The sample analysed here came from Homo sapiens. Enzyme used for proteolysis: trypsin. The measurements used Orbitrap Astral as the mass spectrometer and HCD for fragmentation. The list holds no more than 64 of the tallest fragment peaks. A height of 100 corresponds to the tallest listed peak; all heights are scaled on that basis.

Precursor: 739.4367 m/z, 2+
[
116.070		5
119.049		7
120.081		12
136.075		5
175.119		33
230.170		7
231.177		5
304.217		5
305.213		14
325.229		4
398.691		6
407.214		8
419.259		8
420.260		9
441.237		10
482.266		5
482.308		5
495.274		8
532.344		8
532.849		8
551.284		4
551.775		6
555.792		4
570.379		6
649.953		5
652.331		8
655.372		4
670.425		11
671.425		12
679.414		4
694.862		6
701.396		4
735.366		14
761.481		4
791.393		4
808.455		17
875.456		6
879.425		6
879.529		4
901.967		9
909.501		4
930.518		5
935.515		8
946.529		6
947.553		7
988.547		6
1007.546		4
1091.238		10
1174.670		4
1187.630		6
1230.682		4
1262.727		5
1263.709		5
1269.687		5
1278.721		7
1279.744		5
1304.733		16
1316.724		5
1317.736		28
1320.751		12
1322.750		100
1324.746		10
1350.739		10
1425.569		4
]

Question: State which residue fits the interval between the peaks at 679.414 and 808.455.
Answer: Measured gap 129.041 versus residue mass 129.043: a match to glutamate (E).

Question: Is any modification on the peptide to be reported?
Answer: Yes. The peptide carries the following: a TMTpro tag on the N-terminus.

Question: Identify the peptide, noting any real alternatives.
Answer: {"[TMTpro]-NLFETPILAR": "secure"}

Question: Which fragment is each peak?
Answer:
m/z 175.119: y_1
m/z 808.455: b_4
m/z 305.213: intact tag
m/z 120.081: imm F
m/z 670.425: y_6
m/z 419.259: b_1
m/z 532.344: b_2
m/z 946.529: y_8
m/z 988.547: b_6-H2O
m/z 679.414: b_3
m/z 909.501: b_5

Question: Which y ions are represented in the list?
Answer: y1, y6 and y8.

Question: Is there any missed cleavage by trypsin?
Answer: No site was missed.